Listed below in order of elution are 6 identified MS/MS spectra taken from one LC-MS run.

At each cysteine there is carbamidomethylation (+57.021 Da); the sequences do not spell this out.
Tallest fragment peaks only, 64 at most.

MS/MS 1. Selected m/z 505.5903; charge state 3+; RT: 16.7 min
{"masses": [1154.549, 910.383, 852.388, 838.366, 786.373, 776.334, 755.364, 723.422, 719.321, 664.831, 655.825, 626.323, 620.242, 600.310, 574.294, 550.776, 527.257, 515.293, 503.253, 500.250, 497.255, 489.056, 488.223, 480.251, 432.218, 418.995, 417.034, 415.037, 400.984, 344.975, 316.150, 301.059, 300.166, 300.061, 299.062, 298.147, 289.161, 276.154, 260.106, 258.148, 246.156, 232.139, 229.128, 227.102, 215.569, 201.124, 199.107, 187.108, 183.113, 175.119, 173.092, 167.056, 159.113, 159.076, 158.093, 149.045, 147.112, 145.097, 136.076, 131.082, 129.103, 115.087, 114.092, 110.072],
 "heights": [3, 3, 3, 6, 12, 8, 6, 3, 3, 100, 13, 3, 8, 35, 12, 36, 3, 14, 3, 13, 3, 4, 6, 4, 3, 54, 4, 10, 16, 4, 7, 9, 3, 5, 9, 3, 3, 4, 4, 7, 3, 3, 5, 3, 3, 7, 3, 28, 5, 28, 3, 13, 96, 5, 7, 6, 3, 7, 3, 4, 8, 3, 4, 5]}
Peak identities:
  664.831 y12^2+
  159.113 a2
  550.776 y10^2+
  600.310 y11^2+
  187.108 b2
  175.119 y1
  655.825 y12-H2O^2+
  500.250 y9^2+
  574.294 y5
  786.373 y7
  316.150 b3
  201.124 int(VT)
  158.093 y1-NH3
  159.076 int(TG)
  183.113 int(VT-H2O)
  131.082 int(TG-CO)
  432.218 y3
  503.253 y4
Candidates:
#1 SVEVTGRPDAAQER, 99%
Precursor error: +0.4 ppm; Order not fixed by the main ion series: S1-V2, G6-R7, P8-D9, Q12-E13

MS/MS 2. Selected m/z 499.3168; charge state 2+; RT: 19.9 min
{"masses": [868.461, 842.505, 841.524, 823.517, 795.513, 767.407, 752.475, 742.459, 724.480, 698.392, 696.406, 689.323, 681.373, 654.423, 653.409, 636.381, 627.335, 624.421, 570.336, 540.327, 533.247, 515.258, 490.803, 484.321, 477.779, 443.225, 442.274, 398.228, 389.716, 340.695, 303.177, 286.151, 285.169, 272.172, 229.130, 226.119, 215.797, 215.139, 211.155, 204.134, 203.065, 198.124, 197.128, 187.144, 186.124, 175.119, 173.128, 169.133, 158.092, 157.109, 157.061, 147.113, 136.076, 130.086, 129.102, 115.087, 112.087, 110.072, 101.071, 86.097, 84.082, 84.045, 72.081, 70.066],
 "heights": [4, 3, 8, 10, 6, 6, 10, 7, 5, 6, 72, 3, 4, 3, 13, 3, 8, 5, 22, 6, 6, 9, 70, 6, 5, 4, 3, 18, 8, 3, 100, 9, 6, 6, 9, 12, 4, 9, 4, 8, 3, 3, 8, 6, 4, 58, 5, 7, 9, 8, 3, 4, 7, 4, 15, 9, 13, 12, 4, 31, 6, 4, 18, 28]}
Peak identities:
  490.803 parent-NH3^2+
  175.119 y1
  86.097 Imm-L/I
  72.081 Imm-V
  112.087 Imm-R-NH3
  653.409 b6
  752.475 b7
  823.517 b8
  229.130 y2-NH3
  158.092 y1-NH3
  157.109 y1-H2O
  841.524 y8
  742.459 y7
  540.327 b5
  724.480 a7
  101.071 Imm-Q
  84.045 Imm-Q-NH3
  636.381 b6-NH3
Candidates:
#1 RVQGVLVAR, 99%
Precursor error: -0.2 ppm; Order not fixed by the main ion series: Q3-V5

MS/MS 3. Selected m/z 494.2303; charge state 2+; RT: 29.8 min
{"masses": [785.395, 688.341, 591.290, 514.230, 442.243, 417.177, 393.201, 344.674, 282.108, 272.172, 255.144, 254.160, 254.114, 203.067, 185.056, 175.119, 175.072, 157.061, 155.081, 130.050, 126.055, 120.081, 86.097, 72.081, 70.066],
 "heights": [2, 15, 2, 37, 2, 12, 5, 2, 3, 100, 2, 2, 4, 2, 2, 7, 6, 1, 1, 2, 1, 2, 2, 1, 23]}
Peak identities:
  272.172 y2
  514.230 int(PPGFD)
  70.066 Imm-P
  688.341 y6
  417.177 int(PGFD)
  175.119 y1
  175.072 a2
  393.201 y7^2+
  282.108 b3-H2O
  344.674 y6^2+
  255.144 y2-NH3
  785.395 y7
  120.081 Imm-F
  185.056 b2-H2O
  591.290 y5
  203.067 b2
  254.160 y2-H2O
  155.081 int(PG)
Candidates:
#1 DSPPGFDPR, 99%
Precursor error: +0.3 ppm; Order not fixed by the main ion series: D1-S2, G5-D7

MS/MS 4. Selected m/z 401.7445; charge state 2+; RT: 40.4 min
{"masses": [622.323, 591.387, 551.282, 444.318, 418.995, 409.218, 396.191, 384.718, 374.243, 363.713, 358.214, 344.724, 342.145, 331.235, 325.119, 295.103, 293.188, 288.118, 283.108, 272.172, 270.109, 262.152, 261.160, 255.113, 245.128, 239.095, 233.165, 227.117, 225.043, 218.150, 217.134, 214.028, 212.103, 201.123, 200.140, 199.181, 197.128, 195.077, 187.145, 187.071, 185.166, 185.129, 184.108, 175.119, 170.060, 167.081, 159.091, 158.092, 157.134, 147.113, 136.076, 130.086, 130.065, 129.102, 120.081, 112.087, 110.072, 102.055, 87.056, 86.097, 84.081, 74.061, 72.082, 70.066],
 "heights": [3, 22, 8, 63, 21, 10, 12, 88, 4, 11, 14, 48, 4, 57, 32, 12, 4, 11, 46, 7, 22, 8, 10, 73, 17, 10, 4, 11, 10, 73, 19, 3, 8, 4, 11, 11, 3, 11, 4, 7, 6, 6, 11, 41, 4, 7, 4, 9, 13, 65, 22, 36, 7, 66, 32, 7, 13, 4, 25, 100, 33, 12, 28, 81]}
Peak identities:
  86.097 Imm-L/I
  70.066 Imm-P
  218.150 y2
  129.102 y1-H2O
  147.113 y1
  444.318 y4
  331.235 y3
  344.724 y6^2+
  130.086 y1-NH3
  84.081 Imm-K-NH3
  120.081 Imm-F
  87.056 a1
  591.387 y5
  217.134 int(PF-CO)
  245.128 int(PF)
  358.214 int(PFL)
  157.134 int(LA-CO)
  195.077 b2-NH3
  184.108 a2
  200.140 y2-H2O
  261.160 int(FL)
  212.103 b2
  185.129 int(LA)
  374.243 int(FLL)
  201.123 y2-NH3
  233.165 int(FL-CO)
  342.145 b3-NH3
Candidates:
#1 NPFLLAK, 99%
Precursor error: -0.5 ppm; Order not fixed by the main ion series: none

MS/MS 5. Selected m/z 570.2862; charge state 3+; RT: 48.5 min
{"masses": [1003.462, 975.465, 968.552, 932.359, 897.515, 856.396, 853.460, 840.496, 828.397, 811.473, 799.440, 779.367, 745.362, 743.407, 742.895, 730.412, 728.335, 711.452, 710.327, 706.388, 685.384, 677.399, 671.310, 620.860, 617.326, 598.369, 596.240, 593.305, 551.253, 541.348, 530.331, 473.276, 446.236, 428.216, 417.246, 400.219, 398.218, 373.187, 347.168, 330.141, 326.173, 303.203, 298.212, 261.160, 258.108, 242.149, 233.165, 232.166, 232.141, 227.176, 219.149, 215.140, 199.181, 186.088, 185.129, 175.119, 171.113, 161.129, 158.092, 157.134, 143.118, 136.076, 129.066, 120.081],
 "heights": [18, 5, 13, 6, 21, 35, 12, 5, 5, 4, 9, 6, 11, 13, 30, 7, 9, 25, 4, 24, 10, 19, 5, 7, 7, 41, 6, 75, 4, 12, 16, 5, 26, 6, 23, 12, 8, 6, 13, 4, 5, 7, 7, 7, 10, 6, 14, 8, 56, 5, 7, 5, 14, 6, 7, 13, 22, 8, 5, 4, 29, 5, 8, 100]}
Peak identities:
  120.081 Imm-F
  593.305 y5
  232.141 y2
  856.396 b8
  446.236 y4
  706.388 y6
  1003.462 b9
  233.165 a2
  175.119 y1
  347.168 y3
  853.460 y7
  728.335 b7
  398.218 b3
  261.160 b2
  186.088 int(GQ)
  158.092 y1-NH3
  671.310 b6
  975.465 a9
  828.397 a8
  710.327 b7-H2O
  330.141 y3-NH3
Candidates:
#1 FIHGDTGQFLFVDGR, 99%
Precursor error: -0.1 ppm; Order not fixed by the main ion series: F1-I2, G4-T6
Another precursor seems to contribute: GLAGELGPLGVR (2+, m/z 569.83): b2 171.113, b3 242.149, b5 428.216, y5 541.348, y6 598.369, y7 711.452, y8 840.496, y9 897.515, y10 968.552

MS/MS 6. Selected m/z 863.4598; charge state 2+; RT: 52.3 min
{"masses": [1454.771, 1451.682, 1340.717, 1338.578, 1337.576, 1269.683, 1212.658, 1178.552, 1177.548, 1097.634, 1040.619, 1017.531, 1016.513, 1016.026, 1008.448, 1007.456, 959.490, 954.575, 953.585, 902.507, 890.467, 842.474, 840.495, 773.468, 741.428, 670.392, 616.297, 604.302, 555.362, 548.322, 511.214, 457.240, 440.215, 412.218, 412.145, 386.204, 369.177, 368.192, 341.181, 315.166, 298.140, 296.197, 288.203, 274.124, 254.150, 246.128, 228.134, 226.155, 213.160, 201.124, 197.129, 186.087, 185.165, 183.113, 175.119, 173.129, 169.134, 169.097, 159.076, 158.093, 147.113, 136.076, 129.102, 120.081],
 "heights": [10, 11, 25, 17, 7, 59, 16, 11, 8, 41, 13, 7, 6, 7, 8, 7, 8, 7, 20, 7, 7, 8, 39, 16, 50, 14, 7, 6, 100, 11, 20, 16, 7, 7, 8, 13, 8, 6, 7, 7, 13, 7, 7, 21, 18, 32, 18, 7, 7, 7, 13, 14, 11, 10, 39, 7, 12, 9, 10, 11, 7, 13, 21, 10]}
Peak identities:
  555.362 y5
  1269.683 y13
  741.428 y7
  1097.634 y11
  175.119 y1
  840.495 y8
  1340.717 y14
  953.585 y9
  228.134 int(LN)
  254.150 b3-H2O
  1212.658 y12
  457.240 b5
  670.392 y6
  186.087 int(NA)
  1040.619 y10
  386.204 b4
  185.165 int(LV-CO)
  158.093 y1-NH3
  1454.771 y15
  183.113 int(SL-H2O)
  159.076 b2
  369.177 b4-NH3
  173.129 int(SL-CO)
  315.166 int(SLN)
  213.160 int(LV)
  201.124 int(SL)
  288.203 y2
  440.215 b5-NH3
  368.192 b4-H2O
Candidates:
#1 ASLNAGDGSLVADGPLLR, 99%
Precursor error: -0.4 ppm; Order not fixed by the main ion series: A1-S2, G14-L16

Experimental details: This sample is of Frankia alni ACN14a origin. Conditions of this sample: strain: ACN14a. Proteins were cut into peptides with trypsin. The measurements were made on Q Exactive.